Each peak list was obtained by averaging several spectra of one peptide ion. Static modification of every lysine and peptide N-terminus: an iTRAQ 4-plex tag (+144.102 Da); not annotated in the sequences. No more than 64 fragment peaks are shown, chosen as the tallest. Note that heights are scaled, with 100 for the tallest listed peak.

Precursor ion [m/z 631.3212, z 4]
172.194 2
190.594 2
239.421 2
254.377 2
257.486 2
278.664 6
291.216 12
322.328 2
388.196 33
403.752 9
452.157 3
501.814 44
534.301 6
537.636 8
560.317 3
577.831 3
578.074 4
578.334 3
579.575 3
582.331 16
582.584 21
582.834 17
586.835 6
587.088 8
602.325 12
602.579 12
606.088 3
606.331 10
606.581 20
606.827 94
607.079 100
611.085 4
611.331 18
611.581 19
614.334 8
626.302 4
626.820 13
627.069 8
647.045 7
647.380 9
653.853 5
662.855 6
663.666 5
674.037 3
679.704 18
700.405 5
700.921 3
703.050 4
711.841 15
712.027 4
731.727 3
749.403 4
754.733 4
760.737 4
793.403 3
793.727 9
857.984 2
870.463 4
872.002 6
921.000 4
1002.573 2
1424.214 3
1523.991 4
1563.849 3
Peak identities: {"291.216": "y1", "534.301": "y3", "403.752": "y4++", "501.814": "y6++", "749.403": "y10++", "537.636": "y11+++", "870.463": "y12++", "921.000": "y13++", "614.334": "y13+++", "679.704": "y15+++", "663.666": "b15+++", "700.405": "y10-H3PO4++", "872.002": "y13-H3PO4++", "388.196": "b3-H3PO4", "711.841": "b12-H3PO4++", "606.827": "p-H3PO4++++", "626.820": "p-H2O++++", "627.069": "p-NH3++++", "607.079": "p-H3PO4++++ M+1"}
Candidate: SSS(+79.97)PVTELTARS(+79.97)PVKQDK
Assignment confidence: 70%
Other candidates: SS(+79.97)SPVTELTARS(+79.97)PVKQDK (15%); S(+79.97)SSPVTELTARS(+79.97)PVKQDK (5%)
The fragments leave the site open.
Protein: Serine/arginine repetitive matrix protein 2 (Srrm2, Q8BTI8); Protein positions: 1066-1083; Species: Mus musculus

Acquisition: Material from Mus musculus was analysed. Ion dissociation was performed by HCD.